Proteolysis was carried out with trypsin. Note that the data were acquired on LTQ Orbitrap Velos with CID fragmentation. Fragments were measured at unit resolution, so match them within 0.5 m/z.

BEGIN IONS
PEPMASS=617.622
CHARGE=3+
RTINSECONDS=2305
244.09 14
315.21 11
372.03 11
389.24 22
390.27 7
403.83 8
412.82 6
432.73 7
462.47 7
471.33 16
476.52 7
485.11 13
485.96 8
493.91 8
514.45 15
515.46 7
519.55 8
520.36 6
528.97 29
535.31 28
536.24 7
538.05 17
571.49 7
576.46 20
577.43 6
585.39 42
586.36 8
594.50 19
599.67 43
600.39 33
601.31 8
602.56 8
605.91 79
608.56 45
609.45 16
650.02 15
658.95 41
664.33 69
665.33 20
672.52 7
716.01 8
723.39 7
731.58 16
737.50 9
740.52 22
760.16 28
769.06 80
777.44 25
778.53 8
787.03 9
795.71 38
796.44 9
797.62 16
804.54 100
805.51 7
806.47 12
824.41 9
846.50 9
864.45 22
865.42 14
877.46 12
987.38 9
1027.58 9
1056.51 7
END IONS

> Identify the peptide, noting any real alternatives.
EHGVENASYSIEYGAPK (prob. 99%)

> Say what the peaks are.
244.09 y2; 315.21 y3; 372.03 y4; 389.24 y7++; 403.83 b8-H2O++; 412.82 b8++; 432.73 y8++; 514.45 y9++; 528.97 b10-H2O++; 535.31 y5; 536.24 y5 13C; 538.05 b10++; 585.39 b11-H2O++; 594.50 b11++; 658.95 b12++; 664.33 y6; 665.33 y6 13C; 731.58 b13-H2O++; 737.50 b7; 740.52 b13++; 769.06 b14++; 777.44 y7; 778.53 y7 13C; 804.54 b15++; 824.41 b8; 864.45 y8; 865.42 y8 13C; 987.38 b9; 1027.58 y9; 1056.51 b10-H2O

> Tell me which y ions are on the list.
y2, y3, y4, y5, y6, y7, y8 and y9.

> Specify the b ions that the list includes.
b7, b8, b9, b10, b11, b12, b13, b14 and b15.

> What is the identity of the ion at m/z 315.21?
The peak at m/z 315.21 belongs to y3, i.e. the last 3 residues (APK), charge 1+.